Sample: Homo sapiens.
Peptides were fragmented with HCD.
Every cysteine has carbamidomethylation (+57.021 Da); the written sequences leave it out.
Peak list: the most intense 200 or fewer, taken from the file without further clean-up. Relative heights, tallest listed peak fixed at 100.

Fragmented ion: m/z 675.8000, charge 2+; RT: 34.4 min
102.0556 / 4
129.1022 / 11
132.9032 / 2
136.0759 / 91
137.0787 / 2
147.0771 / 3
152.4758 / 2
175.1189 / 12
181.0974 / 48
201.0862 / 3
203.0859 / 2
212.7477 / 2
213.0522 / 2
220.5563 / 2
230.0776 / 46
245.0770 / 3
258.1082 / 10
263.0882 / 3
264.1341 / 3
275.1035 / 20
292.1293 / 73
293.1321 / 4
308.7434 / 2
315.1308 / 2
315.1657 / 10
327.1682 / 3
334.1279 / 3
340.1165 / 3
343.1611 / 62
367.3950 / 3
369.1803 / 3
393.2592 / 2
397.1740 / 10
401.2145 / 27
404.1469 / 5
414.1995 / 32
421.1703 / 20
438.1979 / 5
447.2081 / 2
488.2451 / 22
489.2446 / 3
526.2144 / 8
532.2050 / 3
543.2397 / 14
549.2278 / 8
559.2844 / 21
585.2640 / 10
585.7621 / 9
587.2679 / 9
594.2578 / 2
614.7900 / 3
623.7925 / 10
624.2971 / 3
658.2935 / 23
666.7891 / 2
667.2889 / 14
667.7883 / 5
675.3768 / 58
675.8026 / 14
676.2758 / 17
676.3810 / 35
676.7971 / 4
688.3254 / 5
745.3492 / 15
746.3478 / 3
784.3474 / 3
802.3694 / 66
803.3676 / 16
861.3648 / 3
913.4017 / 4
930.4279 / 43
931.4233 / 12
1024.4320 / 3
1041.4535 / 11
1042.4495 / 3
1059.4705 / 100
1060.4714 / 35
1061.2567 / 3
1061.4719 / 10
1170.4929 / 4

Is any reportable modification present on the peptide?
Yes, record deamidation on Q11.

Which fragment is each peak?
102.0556 → imm(E)
136.0759 → imm(Y)
137.0787 → imm(Y) 13C
175.1189 → y1
201.0862 → internal EA
258.1082 → internal QE
264.1341 → a2
275.1035 → b2-NH3
292.1293 → b2
293.1321 → b2 13C
315.1308 → internal EQG
401.2145 → y3
404.1469 → b3-NH3
421.1703 → b3
488.2451 → y4
489.2446 → y4 13C
532.2050 → b4-NH3
549.2278 → b4
559.2844 → y5
585.2640 → y11-H2O++
585.7621 → y11-H2O++ 13C
666.7891 → prec-H2O++
667.2889 → prec-NH3++
667.7883 → prec-NH3++ 13C
675.8026 → prec++
688.3254 → y6
745.3492 → y7
746.3478 → y7 13C
802.3694 → y8
803.3676 → y8 13C
913.4017 → y9-NH3
930.4279 → y9
931.4233 → y9 13C
1041.4535 → y10-H2O
1042.4495 → y10-H2O 13C
1059.4705 → y10
1060.4714 → y10 13C
1061.4719 → y10 13C2
1170.4929 → y11-NH3

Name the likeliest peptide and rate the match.
* YQEQGGEASPQ[+0.9840]R [secure]

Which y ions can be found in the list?
y1, y3, y4, y5, y6, y7, y8, y9 and y10.

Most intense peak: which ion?
The peak at m/z 1059.4705 comes from y10, that is, the last 10 residues (EQGGEASPQR), charge 1+.

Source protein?
Drebrin-like protein (DBNL, Q9UJU6), residues 224 to 235.

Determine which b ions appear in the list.
b2, b3 and b4.